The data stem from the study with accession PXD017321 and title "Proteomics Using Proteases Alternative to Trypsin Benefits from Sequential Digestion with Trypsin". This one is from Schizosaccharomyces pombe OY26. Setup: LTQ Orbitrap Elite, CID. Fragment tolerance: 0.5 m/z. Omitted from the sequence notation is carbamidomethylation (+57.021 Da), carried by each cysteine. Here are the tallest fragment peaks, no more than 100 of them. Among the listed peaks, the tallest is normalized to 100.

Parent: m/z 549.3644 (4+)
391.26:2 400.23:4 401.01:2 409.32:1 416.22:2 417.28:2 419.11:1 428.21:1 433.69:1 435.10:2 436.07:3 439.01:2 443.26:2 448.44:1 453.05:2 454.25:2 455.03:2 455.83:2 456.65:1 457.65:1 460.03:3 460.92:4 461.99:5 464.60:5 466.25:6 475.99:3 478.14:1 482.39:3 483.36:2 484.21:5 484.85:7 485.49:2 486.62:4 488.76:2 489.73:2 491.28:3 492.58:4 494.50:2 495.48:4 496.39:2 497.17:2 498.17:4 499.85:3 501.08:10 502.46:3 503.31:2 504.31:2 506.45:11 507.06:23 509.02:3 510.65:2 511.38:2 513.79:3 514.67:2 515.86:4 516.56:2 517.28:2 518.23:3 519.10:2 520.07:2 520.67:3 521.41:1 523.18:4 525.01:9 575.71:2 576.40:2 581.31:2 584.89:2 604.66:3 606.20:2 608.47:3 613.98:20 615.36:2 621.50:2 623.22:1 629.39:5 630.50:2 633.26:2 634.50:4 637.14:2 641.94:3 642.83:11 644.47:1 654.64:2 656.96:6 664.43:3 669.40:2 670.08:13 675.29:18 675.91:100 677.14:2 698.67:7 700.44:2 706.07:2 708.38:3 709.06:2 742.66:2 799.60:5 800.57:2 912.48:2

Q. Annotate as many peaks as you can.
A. 501.08 y4, 629.39 y5, 613.98 y16^3, 675.91 y18^3, 630.50 y5+i

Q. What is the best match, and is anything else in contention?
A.
1. AVGKNKRLSKGKKGIKKRVV 0.99

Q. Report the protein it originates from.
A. Small ribosomal subunit protein eS1B (rps102, O94438), residues 2 to 21; it is shared, with other genes numbering 1.

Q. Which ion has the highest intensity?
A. The signal at m/z 675.91 corresponds to y18^3, namely the last 18 residues (GKNKRLSKGKKGIKKRVV), charge 3+.

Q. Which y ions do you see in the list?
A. y4, y5, y16 and y18.

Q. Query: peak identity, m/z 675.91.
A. For m/z 675.91, the assignment is y18^3: the last 18 residues (GKNKRLSKGKKGIKKRVV), charge 3+.